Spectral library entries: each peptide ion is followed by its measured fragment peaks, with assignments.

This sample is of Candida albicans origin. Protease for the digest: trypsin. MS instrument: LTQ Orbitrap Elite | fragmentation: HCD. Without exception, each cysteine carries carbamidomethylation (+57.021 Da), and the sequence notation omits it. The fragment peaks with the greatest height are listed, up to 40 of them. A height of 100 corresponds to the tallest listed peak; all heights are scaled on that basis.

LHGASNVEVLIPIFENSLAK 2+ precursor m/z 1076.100
110.072 | 36.28 [Imm-H],
120.082 | 54.83 [Imm-F],
129.103 | 52.15 [y1-H2O],
136.076 | 21.58,
147.114 | 29.76 [y1],
159.093 | 28.08,
166.062 | 22.00,
175.120 | 19.59,
183.150 | 18.63 [int(IP-CO)],
201.125 | 24.39 [y2-NH3],
211.145 | 16.48 [int(IP)],
215.140 | 19.81,
218.151 | 16.86 [y2],
223.157 | 16.99 [a2],
227.177 | 25.68 [int(LI)],
234.125 | 28.88,
242.151 | 22.13,
243.135 | 15.78,
251.152 | 79.93 [b2],
288.103 | 18.75,
308.175 | 33.67 [b3],
343.163 | 18.90 [int(NVE)],
377.147 | 47.51,
379.211 | 15.99 [b4],
489.273 | 15.20,
490.230 | 16.44,
580.286 | 19.19 [b6],
679.356 | 25.24 [b7],
792.267 | 16.25,
808.411 | 42.14 [b8],
907.465 | 35.60 [b9],
1018.566 | 100.00 [y9],
1131.644 | 15.50 [y10],
1132.640 | 17.85 [y10 13C],
1133.646 | 45.48 [b11],
1244.714 | 19.67 [y11],
1252.588 | 20.69,
1344.789 | 15.00,
1427.709 | 18.36,
1472.818 | 17.57 [y13]
Estimated probability: 0.99

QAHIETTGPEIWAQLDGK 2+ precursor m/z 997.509
101.072 | 34.62 [a1],
110.072 | 97.47 [Imm-H],
120.082 | 35.14,
129.103 | 52.61 [y1-H2O],
136.077 | 51.55,
147.114 | 39.91 [y1],
159.093 | 48.14 [Imm-W],
187.145 | 26.83,
204.136 | 61.56 [y2],
212.104 | 55.11,
215.140 | 29.85,
230.115 | 32.79,
249.162 | 29.64,
272.161 | 29.49,
315.205 | 29.26,
319.160 | 47.29 [y3],
320.137 | 31.48 [b3-NH3],
337.163 | 97.27 [b3],
362.210 | 30.99,
426.238 | 29.98,
427.239 | 30.19,
432.247 | 36.66 [y4],
593.224 | 37.72,
631.343 | 43.24 [y6],
817.422 | 39.27 [y7],
989.003 | 36.87 [precursor-NH3^2+],
999.480 | 100.00,
1199.700 | 25.99,
1200.693 | 28.04,
1203.608 | 35.37,
1204.609 | 51.39,
1213.629 | 27.71 [y11],
1314.663 | 31.17 [y12],
1415.723 | 34.49 [y13],
1433.703 | 29.10,
1434.710 | 51.83 [b13],
1435.738 | 61.15,
1544.784 | 33.57 [y14],
1545.777 | 42.62 [y14 13C],
1610.797 | 26.23
Estimated probability: 0.99

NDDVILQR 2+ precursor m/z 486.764
101.072 | 13.35 [Imm-Q],
102.056 | 29.37,
129.103 | 100.00,
130.087 | 35.06,
136.077 | 76.32,
140.072 | 18.02,
145.098 | 71.09,
147.114 | 59.67,
157.135 | 18.62,
173.093 | 97.66,
175.120 | 39.14 [y1],
184.073 | 22.97,
185.057 | 17.68,
185.093 | 13.64,
185.166 | 16.53,
202.084 | 24.56 [a2],
213.052 | 15.94 [b2-NH3],
227.104 | 21.22,
230.078 | 48.95 [b2],
234.146 | 32.84,
240.136 | 22.97,
286.151 | 15.17 [y2-NH3],
291.168 | 77.54,
303.180 | 18.96 [y2],
312.156 | 27.27,
342.684 | 17.93,
345.106 | 41.82 [b3],
373.210 | 96.14,
390.237 | 76.90,
416.265 | 64.75 [y3],
503.322 | 24.35,
529.349 | 82.67 [y4],
574.358 | 24.41,
581.259 | 15.16,
599.271 | 28.08,
628.418 | 39.84 [y5],
684.361 | 64.26,
743.446 | 49.02 [y6],
858.474 | 15.60 [y7],
868.458 | 23.97
Estimated probability: 0.99

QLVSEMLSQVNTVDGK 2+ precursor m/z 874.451
101.072 | 10.97 [a1],
129.067 | 9.60,
129.103 | 29.90 [y1-H2O],
130.087 | 11.36 [y1-NH3],
136.077 | 20.48,
147.114 | 19.26 [y1],
196.146 | 12.50,
197.130 | 24.61,
199.073 | 11.35,
201.125 | 11.35,
204.136 | 16.29 [y2],
214.156 | 52.23 [a2],
216.099 | 9.66,
217.083 | 10.42,
218.152 | 10.58,
224.141 | 15.81 [b2-H2O],
242.151 | 35.61 [b2],
288.103 | 46.28,
289.189 | 20.62,
315.206 | 15.36,
319.163 | 20.61 [y3],
324.193 | 20.64 [b3-NH3],
341.221 | 23.68 [b3],
395.230 | 11.11,
401.188 | 70.86,
402.273 | 16.46,
466.269 | 13.86,
472.225 | 100.00,
537.307 | 13.60,
540.270 | 9.55 [b5-NH3],
585.311 | 35.22,
608.346 | 16.44,
633.324 | 18.58 [y6],
656.351 | 14.37,
679.384 | 14.20,
732.396 | 11.73 [y7],
947.486 | 27.12 [y9],
1060.567 | 15.61 [y10],
1191.608 | 11.33 [y11],
1407.687 | 17.81 [y13]
Estimated probability: 0.99

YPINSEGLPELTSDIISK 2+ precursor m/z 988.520
129.103 | 29.59 [y1-H2O],
136.076 | 38.60 [Imm-Y],
147.114 | 26.17 [y1],
181.098 | 14.77,
183.150 | 28.78 [int(PI-CO)],
199.109 | 16.21 [int(PE-CO)],
211.145 | 18.63 [int(PI)],
227.104 | 17.74 [int(PE)],
228.099 | 17.63,
233.130 | 43.99 [a2],
234.147 | 56.64 [y2],
246.110 | 33.54,
261.125 | 63.72 [b2],
275.082 | 15.69,
280.167 | 14.78,
298.177 | 16.04,
325.189 | 33.69 [int(PIN)],
340.189 | 17.90 [int(LPE)],
347.231 | 28.25 [y3],
460.315 | 15.34 [y4],
488.255 | 14.99 [b4],
625.286 | 14.60,
643.296 | 34.01 [int(PELTSD)],
662.377 | 15.26 [y6],
711.370 | 16.16,
756.380 | 17.03,
763.429 | 15.95 [y7],
846.440 | 19.92 [a8],
857.413 | 13.87 [b8-NH3],
874.436 | 30.88 [b8],
876.491 | 18.57,
1100.538 | 14.50 [b10],
1102.606 | 100.00 [y10],
1190.615 | 27.91,
1272.712 | 22.83 [y12],
1303.696 | 18.59,
1488.795 | 13.49 [y14],
1600.878 | 14.47,
1601.846 | 18.92,
1602.834 | 33.15 [y15]
Estimated probability: 0.99